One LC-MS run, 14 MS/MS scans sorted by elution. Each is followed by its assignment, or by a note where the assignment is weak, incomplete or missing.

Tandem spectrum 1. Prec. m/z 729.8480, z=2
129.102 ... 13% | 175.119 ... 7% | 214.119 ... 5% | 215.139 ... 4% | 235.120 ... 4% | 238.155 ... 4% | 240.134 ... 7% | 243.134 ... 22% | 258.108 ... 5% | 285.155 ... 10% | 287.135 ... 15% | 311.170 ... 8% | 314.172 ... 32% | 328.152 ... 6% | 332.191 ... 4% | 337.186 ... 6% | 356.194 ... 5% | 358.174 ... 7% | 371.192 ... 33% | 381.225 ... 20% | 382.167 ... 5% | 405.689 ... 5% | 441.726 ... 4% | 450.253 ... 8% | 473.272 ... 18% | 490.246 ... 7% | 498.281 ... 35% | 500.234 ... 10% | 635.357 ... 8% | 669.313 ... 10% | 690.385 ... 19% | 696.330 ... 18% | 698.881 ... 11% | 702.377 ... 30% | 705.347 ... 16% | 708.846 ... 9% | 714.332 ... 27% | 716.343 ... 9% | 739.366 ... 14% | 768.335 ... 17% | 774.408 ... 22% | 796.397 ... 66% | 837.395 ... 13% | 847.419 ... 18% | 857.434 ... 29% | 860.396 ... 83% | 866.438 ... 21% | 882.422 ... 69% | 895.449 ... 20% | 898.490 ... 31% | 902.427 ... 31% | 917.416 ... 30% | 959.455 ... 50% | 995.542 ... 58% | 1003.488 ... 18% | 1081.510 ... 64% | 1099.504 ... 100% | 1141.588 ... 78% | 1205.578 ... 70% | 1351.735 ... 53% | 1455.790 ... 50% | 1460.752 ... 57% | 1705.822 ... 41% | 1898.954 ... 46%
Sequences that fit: {"[Formyl]-TIAGEVGSSTM[Oxidation]PHK": "75%", "T[Formyl]IAGEVGSSTM[Oxidation]PHK": "5%", "something else": "20%"}
Assigned peaks for the leading candidate: 860.40 = y8 | 796.40 = y8-CH4SO | 959.46 = y9 | 371.19 = b4 | 314.17 = b3 | 243.13 = b2 | 381.23 = y3 | 129.10 = y1-H2O | 500.23 = b5 | 716.34 = y6 | 215.14 = a2

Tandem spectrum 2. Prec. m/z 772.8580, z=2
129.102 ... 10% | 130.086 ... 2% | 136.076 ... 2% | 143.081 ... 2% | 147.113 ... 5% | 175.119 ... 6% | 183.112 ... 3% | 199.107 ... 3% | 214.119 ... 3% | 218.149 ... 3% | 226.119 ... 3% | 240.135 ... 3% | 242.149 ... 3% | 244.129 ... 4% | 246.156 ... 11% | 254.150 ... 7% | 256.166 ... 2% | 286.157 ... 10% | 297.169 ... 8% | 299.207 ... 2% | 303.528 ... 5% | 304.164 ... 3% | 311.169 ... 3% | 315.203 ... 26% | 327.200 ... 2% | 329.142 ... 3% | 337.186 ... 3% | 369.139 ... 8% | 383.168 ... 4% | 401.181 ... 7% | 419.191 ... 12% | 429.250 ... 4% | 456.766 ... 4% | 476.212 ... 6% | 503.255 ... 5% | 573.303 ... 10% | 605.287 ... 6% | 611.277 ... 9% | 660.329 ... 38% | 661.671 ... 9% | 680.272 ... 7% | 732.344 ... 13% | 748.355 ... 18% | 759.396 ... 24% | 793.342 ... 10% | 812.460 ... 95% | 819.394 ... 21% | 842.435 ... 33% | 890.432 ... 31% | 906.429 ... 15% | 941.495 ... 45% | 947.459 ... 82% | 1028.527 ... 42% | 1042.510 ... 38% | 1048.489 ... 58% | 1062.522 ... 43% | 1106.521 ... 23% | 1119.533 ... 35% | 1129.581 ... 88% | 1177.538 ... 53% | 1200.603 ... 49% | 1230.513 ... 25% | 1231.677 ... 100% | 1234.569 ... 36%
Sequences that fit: {"[Formyl]-FKDGYM[Oxidation]VSSGNPAK": "85%", "something else": "15%"}
Error: +2.4 ppm; Matched intensity: 27%; Cleavages seen: 11 of 13; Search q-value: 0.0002; Source protein: 40S ribosomal protein S3 (CHLRE_02g102250v5, A0A2K3E2C7); Order not shown by the fragments: F1-K2, S9-G10
Assigned peaks: 1177.54 = y12-CH4SO | 1062.52 = y11-CH4SO | 660.33 = y7 | 842.44 = y9-CH4SO | 315.20 = y3 | 1230.51 = b11 | 759.40 = y8 | 906.43 = y9 | 419.19 = b3 | 286.16 = b2-H2O | 573.30 = y6 | 129.10 = y1-H2O | 401.18 = b3-H2O | 476.21 = b4 | 147.11 = y1 | 429.25 = y4 | 218.15 = y2 | 304.16 = b2 | 136.08 = immonium Y | 130.09 = y1-NH3

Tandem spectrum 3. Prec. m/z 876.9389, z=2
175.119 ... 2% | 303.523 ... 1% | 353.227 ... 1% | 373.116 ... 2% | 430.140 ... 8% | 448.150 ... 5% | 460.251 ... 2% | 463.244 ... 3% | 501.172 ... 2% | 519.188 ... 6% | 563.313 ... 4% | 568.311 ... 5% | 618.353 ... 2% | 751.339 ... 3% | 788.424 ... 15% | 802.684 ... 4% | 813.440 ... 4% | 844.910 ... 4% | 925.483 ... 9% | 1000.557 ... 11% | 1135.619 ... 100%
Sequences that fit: {"[Formyl]-M[Oxidation]GGTGAVPLHGSLATPSR": "35%", "something else": "65%"}
Assigned peaks: 1135.62 = y11 | 788.42 = y8 | 925.48 = y9 | 430.14 = b5-H2O | 519.19 = b6 | 568.31 = y11++ | 448.15 = b5 | 463.24 = y9++ | 501.17 = b6-H2O | 460.25 = y4 | 373.12 = b4-H2O | 175.12 = y1

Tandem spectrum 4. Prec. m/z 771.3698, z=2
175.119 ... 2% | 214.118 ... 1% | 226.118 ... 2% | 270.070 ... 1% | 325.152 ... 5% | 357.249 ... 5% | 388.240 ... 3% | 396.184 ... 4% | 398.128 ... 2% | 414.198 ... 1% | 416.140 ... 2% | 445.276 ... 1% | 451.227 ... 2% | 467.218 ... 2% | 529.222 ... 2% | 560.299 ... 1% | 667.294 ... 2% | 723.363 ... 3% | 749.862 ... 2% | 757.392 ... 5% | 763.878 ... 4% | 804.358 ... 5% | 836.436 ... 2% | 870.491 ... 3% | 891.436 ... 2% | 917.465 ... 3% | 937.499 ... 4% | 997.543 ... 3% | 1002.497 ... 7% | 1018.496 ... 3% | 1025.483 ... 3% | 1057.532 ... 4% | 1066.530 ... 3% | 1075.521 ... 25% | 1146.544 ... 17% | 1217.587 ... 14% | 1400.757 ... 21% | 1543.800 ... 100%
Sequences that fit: {"[Formyl]-APQAAGTIHTDFER": "85%", "something else": "15%"}
Error: -1.3 ppm; Matched intensity: 31%; Cleavages seen: 9 of 13; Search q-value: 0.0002; Source protein: Obg-like ATPase 1 (CHLRE_02g104900v5, A8I495); Order not shown by the fragments: A1-Q3, T10-D11, F12-E13
Assigned peaks: 1075.52 = y9 | 1146.54 = y10 | 1217.59 = y11 | 804.36 = y6 | 325.15 = b3 | 396.18 = b4 | 917.47 = y7 | 1018.50 = y8 | 667.29 = y5 | 451.23 = y3 | 175.12 = y1 | 467.22 = b5

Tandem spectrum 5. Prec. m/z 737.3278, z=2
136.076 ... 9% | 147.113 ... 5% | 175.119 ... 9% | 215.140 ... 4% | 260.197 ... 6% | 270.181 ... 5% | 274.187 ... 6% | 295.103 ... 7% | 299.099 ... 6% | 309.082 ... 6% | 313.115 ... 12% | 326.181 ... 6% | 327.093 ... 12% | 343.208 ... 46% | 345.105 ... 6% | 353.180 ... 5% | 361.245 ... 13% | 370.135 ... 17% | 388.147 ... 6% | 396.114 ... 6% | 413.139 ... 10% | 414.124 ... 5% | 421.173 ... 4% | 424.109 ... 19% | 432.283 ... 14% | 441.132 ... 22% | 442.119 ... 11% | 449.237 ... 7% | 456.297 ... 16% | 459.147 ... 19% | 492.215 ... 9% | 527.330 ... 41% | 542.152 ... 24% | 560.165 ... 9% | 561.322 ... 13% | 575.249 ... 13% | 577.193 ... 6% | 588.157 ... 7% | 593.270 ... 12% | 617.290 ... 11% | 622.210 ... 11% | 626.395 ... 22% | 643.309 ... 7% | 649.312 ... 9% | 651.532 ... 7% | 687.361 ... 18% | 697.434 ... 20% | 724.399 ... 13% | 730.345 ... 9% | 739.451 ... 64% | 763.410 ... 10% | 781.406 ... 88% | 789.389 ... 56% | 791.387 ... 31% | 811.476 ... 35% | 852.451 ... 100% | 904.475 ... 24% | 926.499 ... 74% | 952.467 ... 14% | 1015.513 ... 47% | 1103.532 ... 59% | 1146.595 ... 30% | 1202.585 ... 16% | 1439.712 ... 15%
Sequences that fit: {"[Formyl]-DSNNYAGYEATLK": "70%", "DS[Formyl]NNYAGYEATLK": "5%", "something else": "25%"}
Assigned peaks for the leading candidate: 852.45 = y8 | 781.41 = y7 | 1015.51 = y9 | 441.13 = b4-H2O | 459.15 = b4 | 432.28 = y4 | 724.40 = y6 | 561.32 = y5 | 361.25 = y3 | 327.09 = b3-H2O | 622.21 = b5 | 442.12 = b4-NH3 | 763.41 = y7-H2O | 136.08 = immonium Y | 345.11 = b3 | 260.20 = y2 | 147.11 = y1 | 421.17 = int. AGYE

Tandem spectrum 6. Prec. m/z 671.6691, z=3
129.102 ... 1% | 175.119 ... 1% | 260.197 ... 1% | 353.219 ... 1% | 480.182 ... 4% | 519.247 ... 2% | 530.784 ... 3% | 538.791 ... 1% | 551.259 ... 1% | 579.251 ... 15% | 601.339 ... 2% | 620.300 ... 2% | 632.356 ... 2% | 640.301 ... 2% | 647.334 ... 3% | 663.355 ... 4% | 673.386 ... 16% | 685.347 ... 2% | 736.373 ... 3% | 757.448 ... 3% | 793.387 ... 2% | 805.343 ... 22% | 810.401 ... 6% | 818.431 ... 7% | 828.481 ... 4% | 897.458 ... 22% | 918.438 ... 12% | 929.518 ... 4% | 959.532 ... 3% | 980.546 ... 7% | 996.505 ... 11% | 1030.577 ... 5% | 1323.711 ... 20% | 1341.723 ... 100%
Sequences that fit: {"[Formyl]-AGAHDVPEIVVSYKNEEK": "35%", "something else": "65%"}
Assigned peaks: 805.34 = b8 | 579.25 = b6 | 918.44 = b9 | 996.51 = y8 | 810.40 = y6 | 480.18 = b5 | 647.33 = y5 | 793.39 = y6-NH3 | 519.25 = y4 | 129.10 = y1-H2O | 551.26 = a6

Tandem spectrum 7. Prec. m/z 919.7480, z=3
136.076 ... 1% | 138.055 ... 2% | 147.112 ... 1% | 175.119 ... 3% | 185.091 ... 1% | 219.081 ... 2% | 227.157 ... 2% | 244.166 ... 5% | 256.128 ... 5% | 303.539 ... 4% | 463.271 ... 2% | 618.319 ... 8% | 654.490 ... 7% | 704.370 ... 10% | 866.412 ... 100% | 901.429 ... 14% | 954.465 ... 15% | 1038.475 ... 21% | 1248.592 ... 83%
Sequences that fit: {"GGGGGAGGGGGEELGYFQPLGDPGHDVEGR via the M+1 peak": "60%", "something else": "40%"}
Assigned peaks: 866.41 = y8 | 1248.59 = y12 | 1038.48 = y10 | 175.12 = y1 | 136.08 = immonium Y

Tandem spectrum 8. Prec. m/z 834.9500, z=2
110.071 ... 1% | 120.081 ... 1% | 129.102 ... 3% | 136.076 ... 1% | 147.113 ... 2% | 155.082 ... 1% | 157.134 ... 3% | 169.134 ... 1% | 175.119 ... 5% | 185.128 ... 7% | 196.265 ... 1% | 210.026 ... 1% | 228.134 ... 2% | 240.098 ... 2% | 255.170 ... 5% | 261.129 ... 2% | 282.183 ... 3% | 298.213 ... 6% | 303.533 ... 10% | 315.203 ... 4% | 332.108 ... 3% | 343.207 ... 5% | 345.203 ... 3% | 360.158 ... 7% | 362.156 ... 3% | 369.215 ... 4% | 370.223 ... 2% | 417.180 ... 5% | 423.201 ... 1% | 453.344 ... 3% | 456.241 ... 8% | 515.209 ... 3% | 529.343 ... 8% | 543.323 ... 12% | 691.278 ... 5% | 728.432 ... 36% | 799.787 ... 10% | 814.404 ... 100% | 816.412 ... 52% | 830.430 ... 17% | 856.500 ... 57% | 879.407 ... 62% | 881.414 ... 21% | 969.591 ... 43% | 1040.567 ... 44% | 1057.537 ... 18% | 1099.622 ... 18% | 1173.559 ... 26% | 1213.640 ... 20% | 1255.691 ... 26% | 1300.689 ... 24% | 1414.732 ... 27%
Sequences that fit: {"[Formyl]-LINSDEIQSAVRPAK": "80%", "something else": "20%"}
Assigned peaks: 856.50 = y8 | 969.59 = y9 | 728.43 = y7 | 1414.73 = y13 | 1300.69 = y12 | 1213.64 = y11 | 456.24 = b4 | 255.17 = b2 | 369.22 = b3 | 315.20 = y3 | 332.11 = int. SDE | 129.10 = y1-H2O | 147.11 = y1

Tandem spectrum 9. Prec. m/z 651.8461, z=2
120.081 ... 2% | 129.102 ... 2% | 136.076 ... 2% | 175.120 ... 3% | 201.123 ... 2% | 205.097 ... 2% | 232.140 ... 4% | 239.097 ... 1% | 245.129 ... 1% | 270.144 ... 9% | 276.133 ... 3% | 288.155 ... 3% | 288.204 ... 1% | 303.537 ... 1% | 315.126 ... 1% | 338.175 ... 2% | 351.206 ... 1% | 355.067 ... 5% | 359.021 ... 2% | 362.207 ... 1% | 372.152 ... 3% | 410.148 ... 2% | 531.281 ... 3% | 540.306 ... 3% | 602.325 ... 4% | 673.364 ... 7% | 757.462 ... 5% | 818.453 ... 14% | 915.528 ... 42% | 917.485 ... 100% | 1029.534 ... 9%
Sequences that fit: {"[Formyl]-TAGGGLSFGAPALR": "40%", "something else": "60%"}
Assigned peaks: 818.45 = y8 | 372.15 = b5 | 175.12 = y1 | 120.08 = immonium F | 288.20 = y2

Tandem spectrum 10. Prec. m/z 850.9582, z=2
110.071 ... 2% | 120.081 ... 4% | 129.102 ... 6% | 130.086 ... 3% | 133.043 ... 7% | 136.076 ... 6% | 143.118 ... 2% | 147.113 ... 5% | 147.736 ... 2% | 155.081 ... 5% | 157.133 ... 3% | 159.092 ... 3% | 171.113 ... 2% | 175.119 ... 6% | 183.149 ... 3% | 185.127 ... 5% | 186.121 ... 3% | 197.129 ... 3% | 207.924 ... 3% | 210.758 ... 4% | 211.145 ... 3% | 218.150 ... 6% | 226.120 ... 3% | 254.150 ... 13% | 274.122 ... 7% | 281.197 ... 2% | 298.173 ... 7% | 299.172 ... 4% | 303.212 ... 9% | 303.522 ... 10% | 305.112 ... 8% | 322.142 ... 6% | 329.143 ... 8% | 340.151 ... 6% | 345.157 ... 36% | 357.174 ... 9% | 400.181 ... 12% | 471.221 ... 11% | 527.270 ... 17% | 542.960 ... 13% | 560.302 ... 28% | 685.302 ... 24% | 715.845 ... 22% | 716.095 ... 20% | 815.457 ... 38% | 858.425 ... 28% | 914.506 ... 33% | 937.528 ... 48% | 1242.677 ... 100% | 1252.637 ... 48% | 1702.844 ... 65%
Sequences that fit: {"IAC[Carbamidomethyl]IVNDVAAINIDAK via the M+1 peak": "90%"}
Matched intensity: 37%; Cleavages seen: 7 of 15; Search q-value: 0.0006; Source protein: CobW/HypB/UreG nucleotide-binding domain-containing protein (CHLRE_09g407016v5, A0A2K3DFB7); Order not shown by the fragments: I1-A2, V5-V8, A9-I11, N12-D14
Assigned peaks: 1242.68 = y12 | 815.46 = y8 | 345.16 = b3 | 560.30 = y5 | 400.18 = int. NDVA | 357.17 = int. DVAA | 329.14 = int. VND | 133.04 = immonium C(cam) | 218.15 = y2 | 129.10 = y1-H2O | 147.11 = y1 | 185.13 = b2 | 299.17 = int. AIN | 157.13 = a2 | 130.09 = y1-NH3

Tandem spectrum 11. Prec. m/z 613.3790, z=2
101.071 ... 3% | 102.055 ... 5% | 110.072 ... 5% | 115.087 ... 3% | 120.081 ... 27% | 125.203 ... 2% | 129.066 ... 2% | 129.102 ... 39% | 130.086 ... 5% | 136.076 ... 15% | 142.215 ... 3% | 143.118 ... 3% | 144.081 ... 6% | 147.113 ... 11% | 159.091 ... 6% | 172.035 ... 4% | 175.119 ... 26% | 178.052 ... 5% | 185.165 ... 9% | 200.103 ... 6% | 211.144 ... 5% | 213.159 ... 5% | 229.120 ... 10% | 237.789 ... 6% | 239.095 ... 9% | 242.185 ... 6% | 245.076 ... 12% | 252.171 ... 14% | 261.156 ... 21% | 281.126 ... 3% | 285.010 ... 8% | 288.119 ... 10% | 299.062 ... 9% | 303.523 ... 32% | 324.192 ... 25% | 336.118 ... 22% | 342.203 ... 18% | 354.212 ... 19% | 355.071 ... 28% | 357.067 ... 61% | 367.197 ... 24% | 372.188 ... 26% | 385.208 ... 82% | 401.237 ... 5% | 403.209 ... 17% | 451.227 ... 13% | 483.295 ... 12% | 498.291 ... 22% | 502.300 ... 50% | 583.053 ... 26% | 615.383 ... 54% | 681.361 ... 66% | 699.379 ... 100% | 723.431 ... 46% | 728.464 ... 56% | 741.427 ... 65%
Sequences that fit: {"[Formyl]-LKDIIILQNK": "85%", "something else": "15%"}
Error: -0.6 ppm; Matched intensity: 37%; Cleavages seen: 6 of 9; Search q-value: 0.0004; Source protein: Elongation factor Tu, chloroplastic (CHLRE_02g098450v5, A8I232); Order not shown by the fragments: L1-D3, L7-Q8
Assigned peaks: 385.21 = b3 | 728.46 = y6 | 615.38 = y5 | 502.30 = y4 | 129.10 = y1-H2O | 372.19 = y3-NH3 | 367.20 = b3-H2O | 498.29 = b4 | 261.16 = y2 | 342.20 = int. DII | 252.17 = b2-H2O | 147.11 = y1 | 242.19 = a2 | 130.09 = y1-NH3 | 101.07 = immonium Q

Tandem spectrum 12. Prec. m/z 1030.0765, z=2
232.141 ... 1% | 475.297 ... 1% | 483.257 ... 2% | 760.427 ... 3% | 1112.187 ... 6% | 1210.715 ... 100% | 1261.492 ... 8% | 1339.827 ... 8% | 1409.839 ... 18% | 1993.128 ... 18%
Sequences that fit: {"AM[Oxidation]ATGVTAKPVTILQIVDGR via the M+2 peak": "60%", "something else": "40%"}
Assigned peaks: 1210.72 = y11 | 1409.84 = y13 | 483.26 = b6-CH4SO | 232.14 = y2

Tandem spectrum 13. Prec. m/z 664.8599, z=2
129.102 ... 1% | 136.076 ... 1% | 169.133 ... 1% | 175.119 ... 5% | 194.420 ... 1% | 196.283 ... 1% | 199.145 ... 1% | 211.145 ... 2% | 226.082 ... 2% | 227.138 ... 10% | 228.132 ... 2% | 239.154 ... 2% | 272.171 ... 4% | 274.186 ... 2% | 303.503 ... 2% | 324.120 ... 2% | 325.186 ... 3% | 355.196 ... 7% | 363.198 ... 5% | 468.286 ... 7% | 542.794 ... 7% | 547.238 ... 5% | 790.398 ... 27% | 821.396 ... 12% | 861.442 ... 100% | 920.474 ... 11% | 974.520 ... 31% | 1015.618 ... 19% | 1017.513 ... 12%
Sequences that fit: {"[Formyl]-VVQLANALETSR": "85%", "something else": "15%"}
Error: -3.3 ppm; Matched intensity: 71%; Cleavages seen: 6 of 11; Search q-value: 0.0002; Source protein: Eukaryotic translation initiation factor 3 subunit K (CHLRE_12g515650v5, A8JHW7); Order not shown by the fragments: V1-V2, N6-E9, T10-S11
Assigned peaks: 861.44 = y8 | 974.52 = y9 | 790.40 = y7 | 227.14 = b2 | 355.20 = b3 | 542.79 = y10-H2O++ | 468.29 = b4 | 363.20 = y3 | 175.12 = y1 | 228.13 = int. VQ | 199.15 = a2

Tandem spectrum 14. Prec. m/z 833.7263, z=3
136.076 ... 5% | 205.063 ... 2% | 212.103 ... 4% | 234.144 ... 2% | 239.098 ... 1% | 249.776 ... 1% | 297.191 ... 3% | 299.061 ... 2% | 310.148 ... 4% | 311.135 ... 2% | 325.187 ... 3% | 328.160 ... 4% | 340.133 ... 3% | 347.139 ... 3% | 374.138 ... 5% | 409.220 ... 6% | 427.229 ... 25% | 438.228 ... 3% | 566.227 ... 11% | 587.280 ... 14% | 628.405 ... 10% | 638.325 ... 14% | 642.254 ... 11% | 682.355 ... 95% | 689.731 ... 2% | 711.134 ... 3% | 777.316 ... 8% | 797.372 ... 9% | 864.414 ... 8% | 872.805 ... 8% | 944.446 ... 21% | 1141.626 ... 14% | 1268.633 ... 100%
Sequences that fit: {"[Formyl]-GNKVPNPEM[Oxidation]GYPGGIFDPFGFSK": "40%", "something else": "60%"}
Assigned peaks: 1268.63 = y12 | 682.36 = y6 | 427.23 = b4 | 944.45 = y8 | 638.33 = b6 | 587.28 = int. PGGIFD | 642.25 = int. PNPEM[Oxidation]G | 797.37 = y7 | 864.41 = b8 | 409.22 = b4-H2O | 374.14 = int. PEM[Oxidation] | 136.08 = immonium Y | 328.16 = b3 | 212.10 = int. PN | 310.15 = b3-H2O | 325.19 = int. PGGI | 438.23 = y4 | 234.14 = y2 | 311.14 = b3-NH3 | 205.06 = int. M[Oxidation]G

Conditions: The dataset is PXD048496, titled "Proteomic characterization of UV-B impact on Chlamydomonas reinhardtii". This sample is of Chlamydomonas reinhardtii origin. The study examines how UV-B exposure changes the proteome of the green alga Chlamydomonas reinhardtii, with attention to photoprotection and light-harvesting complex proteins. Cells were exposed to UV-B or kept under a UV-B-blocking filter, both under dim white light, for 16 h, in three biological replicates each. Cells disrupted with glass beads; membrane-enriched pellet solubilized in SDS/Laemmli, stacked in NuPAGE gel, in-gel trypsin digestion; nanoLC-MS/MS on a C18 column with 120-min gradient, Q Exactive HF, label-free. The enzyme used for digestion was trypsin. Spectra were acquired on Q Exactive HF.